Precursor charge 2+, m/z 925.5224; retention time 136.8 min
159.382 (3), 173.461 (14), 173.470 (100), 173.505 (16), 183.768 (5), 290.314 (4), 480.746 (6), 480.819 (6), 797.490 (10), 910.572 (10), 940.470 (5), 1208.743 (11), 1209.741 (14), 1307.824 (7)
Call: GGVEEAVGQLLPELAVLR, 60%; something else, 40%
Fragment annotation: [(1209.741, "y11 isotope"), (1208.743, "y11"), (797.490, "y7"), (910.572, "y8"), (1307.824, "y12"), (940.470, "b10")]

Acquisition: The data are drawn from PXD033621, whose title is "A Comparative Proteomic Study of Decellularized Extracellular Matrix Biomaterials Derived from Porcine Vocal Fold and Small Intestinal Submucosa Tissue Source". Biological source: Sus scrofa. Vocal fold dECM made by NaCl lysis, nuclease and isopropanol washes, then cryomilling. Lysates run as a single stacking gel band, reduced with DTT, alkylated with iodoacetic acid, trypsin digested. Nano-LC C18 3 h gradient, Orbitrap Fusion, HCD top speed. Sample details: material: vocal fold; treatment: native (not decellularized). The proteins were cleaved with trypsin. Source instrument: Orbitrap Fusion.